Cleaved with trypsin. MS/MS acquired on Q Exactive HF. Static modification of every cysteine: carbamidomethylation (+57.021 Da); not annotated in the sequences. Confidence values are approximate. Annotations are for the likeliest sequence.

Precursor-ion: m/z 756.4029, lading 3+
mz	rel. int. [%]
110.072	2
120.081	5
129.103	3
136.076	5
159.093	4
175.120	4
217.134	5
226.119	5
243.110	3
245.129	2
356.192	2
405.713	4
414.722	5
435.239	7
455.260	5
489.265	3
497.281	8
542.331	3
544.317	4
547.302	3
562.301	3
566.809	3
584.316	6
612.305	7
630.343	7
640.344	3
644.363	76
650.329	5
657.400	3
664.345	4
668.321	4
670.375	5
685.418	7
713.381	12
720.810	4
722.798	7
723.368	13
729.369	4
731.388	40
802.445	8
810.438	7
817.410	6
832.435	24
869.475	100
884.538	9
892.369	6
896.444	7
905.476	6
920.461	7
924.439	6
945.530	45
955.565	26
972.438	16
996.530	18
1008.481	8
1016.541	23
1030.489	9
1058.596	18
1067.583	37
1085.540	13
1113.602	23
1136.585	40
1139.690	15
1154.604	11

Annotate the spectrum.
- y(5), 547.302
- y(8) +PQP, 869.475
- y(8)(2+), 435.239
- y(9) +F, 1016.541
- y(10) +P, 1113.602
- b(4), 497.281
- b(5) +F, 644.363
- b(6) +S, 731.388
- b(7)(2+) +P, 414.722
- b(9) +PA, 996.530
- b(10) +A, 1067.583
- b(11) +S, 1154.604
- y(1)-18, 129.103
- b(6)-18, 713.381
- b(7)-18, 810.438
- b(7)-18(2+), 405.713
- b(11)-18, 1136.585
- internal PF-28, 217.134
- internal PQ, 226.119
- internal PF, 245.129
- imm(H), 110.072
- imm(F), 120.081

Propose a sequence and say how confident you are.
FVLHFSPPAASPFPQPSLAEK (confident, 99%)

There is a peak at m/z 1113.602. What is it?
The identity of the m/z 1113.602 peak is y(10): the last 10 residues (PFPQPSLAEK), charge 1+.

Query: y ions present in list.
y5, y8, y9 and y10.

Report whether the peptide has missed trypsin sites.
The peptide contains none.

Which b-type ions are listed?
b4, b5, b6, b7, b9, b10 and b11.